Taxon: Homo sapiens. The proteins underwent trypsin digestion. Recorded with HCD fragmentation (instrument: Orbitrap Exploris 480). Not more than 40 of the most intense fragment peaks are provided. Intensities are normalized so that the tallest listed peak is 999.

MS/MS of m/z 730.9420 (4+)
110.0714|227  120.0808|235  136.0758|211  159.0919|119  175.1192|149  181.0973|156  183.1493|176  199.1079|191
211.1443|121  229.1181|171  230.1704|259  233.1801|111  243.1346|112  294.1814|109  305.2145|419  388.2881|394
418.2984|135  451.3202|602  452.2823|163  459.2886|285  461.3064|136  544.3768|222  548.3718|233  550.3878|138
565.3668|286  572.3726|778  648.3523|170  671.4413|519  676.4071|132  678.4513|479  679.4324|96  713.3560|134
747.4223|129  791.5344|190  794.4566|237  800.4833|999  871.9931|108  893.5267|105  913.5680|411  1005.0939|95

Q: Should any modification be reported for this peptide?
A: Yes: a TMTpro tag on the N-terminus, a TMTpro tag on K13 and a TMTpro tag on K18.

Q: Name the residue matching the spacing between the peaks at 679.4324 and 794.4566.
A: They sit 115.0242 apart, and that matches aspartate (D) (residue mass 115.0269).

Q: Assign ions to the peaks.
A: [(181.10, "internal PT-18"), (183.15, "internal LP-28"), (199.11, "internal PT"), (211.14, "internal LP"), (229.12, "internal VE"), (243.13, "internal EL"), (305.21, "cleaved tag"), (451.32, "y1"), (459.29, "b2"), (544.38, "a3"), (550.39, "y2"), (572.37, "b3"), (671.44, "b4"), (679.43, "y3"), (794.46, "y4"), (800.48, "b5"), (893.53, "y5"), (913.57, "b6")]

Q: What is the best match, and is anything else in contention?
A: [+304.2071]-PGIVELPTLEELK[+304.2071]VDEVK[+304.2071] (near certain)

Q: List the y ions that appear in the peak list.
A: y1, y2, y3, y4 and y5.